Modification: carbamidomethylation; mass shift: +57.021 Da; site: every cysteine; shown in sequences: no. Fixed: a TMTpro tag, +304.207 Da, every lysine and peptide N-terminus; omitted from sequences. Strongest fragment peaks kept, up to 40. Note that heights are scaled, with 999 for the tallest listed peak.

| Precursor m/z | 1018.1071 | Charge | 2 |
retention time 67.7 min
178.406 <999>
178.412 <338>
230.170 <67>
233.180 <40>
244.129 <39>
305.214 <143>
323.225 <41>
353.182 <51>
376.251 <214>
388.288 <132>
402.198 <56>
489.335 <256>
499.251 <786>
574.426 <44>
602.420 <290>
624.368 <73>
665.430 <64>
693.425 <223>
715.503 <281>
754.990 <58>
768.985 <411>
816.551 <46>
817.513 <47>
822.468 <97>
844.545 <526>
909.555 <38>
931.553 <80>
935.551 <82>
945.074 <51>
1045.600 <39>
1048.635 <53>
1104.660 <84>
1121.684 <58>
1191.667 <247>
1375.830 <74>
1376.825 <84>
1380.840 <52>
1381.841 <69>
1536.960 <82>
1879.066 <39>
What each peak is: y4+ (402.198), y5+ +P (499.251), y6+ +K (931.553), y8+ +PY (1191.667), b1+ +A (376.251), b2+ +L (489.335), b3+ +L (602.420), b4+ +L (715.503), b5+ +E (844.545), b7+ +PY (1104.660), b8+ +K (1536.960), b8++ (768.985), b9++ +P (817.513), b11++ +PS (909.555), b12++ +A (945.074), a3+ (574.426), a5+ (816.551), internal PPSA (353.182), internal PYK (693.425), internal EPYK (822.468), whole tag (305.214)
Assignment: ALLLEPYKPPSAQ
Probability: 99%
Close rivals: n/a
PTMs: only the fixed ones
Chemical formula: C83[13C]14H157N17[15N]4O25
Error: -0.7 ppm
Explained intensity: 63%
Backbone bonds with an ion: 10 of 12
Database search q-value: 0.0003
Protein: ATPase GET3 (GET3, O43681)
Taxon: Homo sapiens
Precursor neutral mass: 2034.200 Da
Termini: one end was not made by the enzyme
Order taken from the database: P6-Y7, P10-S11

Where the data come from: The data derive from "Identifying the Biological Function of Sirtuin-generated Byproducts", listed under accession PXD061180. Sample origin: Homo sapiens. Recorded for this sample: strain: HCT116; material: cell lysate; extract: soluble fraction after 48-58 °C heat gradient; multiplexed treatments: water control, O-acetyl-ADP-ribose, ADP-ribose, nicotinamide, NAD, AMP (1 mM each). Cleavage enzyme: trypsin. Peptides were fragmented with HCD and the spectra were recorded on Orbitrap Fusion Lumos.